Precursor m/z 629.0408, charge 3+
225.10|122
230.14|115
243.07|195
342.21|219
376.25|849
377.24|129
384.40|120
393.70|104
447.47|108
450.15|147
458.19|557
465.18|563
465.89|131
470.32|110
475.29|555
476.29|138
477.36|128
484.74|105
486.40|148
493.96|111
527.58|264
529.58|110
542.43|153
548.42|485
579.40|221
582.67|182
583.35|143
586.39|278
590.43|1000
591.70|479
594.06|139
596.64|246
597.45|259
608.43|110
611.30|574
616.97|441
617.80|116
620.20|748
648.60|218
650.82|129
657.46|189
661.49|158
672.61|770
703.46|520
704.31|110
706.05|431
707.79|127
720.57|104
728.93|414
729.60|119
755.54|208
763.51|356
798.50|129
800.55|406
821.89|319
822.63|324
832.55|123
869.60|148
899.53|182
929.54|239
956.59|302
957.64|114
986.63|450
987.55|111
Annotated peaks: y(1) +K[TMT6plex] at 376.25 | y(2) +V at 475.29 | y(3) +D at 590.43 | y(4) +L at 703.46 | y(5) +E at 832.55 | y(6) +P at 929.54 | y(6)++ at 465.18 | y(7) +G at 986.63 | y(7)++ at 493.96 | y(8)++ +K[TMT6plex] at 672.61 | y(9)++ +L at 728.93 | y(11)++ +GE at 821.89 | y(11)+++ at 548.42 | b(2) +LE at 243.07 | b(6) at 899.53 | b(7) +G at 956.59 | b(8)++ +P at 527.58 | b(10)++ +EL at 648.60 | b(11)++ +D at 706.05 | b(12)++ +V at 755.54 | b(2)-H2O at 225.10 | b(9)++ or y(12)+++ at 591.70 | y(1) isotope at 377.24 | y(2) isotope at 476.29 | y(4) isotope at 704.31 | b(7) isotope at 957.64 | y(7) isotope at 987.55
Hits:
- LEGELK[TMT6plex]GPELDVK[TMT6plex] (99%)
Modifications: a TMT 6/10/11-plex tag on K6 and a TMT 6/10/11-plex tag on K13 | Molecular formula: C79[13C]8H147N17[15N]2O26 | Calculated mass: 1884.0974 Da | Mass error: +1.7 ppm | Bonds covered: 10 of 12 | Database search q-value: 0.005 | Protein's organism: Homo sapiens

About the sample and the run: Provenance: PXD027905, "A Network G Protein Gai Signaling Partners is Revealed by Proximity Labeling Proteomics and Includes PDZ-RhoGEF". organism=Homo sapiens. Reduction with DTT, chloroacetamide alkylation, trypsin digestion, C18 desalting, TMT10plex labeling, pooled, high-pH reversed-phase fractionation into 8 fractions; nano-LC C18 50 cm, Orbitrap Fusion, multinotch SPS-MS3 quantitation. Protease: trypsin. Spectra were acquired by CID fragmentation; the instrument was Orbitrap Fusion. MS2 resolution: low (0.5 m/z tolerance).